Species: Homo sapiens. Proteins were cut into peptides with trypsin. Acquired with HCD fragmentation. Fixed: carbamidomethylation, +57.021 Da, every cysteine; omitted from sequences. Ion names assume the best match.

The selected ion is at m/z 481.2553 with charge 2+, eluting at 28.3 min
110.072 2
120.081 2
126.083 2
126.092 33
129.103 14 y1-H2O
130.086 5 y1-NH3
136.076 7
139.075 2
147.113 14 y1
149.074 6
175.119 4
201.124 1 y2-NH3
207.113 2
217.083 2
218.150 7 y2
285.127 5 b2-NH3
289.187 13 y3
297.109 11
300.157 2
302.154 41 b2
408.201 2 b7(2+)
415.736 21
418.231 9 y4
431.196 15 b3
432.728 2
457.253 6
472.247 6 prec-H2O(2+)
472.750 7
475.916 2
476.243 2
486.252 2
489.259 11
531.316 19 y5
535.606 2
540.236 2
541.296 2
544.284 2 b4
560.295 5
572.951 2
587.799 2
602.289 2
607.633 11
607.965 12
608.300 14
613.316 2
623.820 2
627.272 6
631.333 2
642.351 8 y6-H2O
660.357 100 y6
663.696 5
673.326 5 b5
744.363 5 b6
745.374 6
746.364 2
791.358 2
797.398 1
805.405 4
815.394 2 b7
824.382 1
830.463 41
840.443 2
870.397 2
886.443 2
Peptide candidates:
1. [Acetyl]-MKELEAAK (85%)
2. MK[Acetyl]ELEAAK (15%)
Same sequence; the site is what is uncertain.
Modifications: acetylation on the N-terminus
Chemical formula: C41H72N10O14S
Calculated mass: 960.4950 Da
Explained intensity: 51%
Backbone bonds with an ion: 6 of 7
Protein: Protein kinase C and casein kinase substrate in neurons protein 1 (PACSIN1, Q9BY11)
Location: 150-157
Measured neutral mass: 960.496 Da
Order taken from the database: M1-K2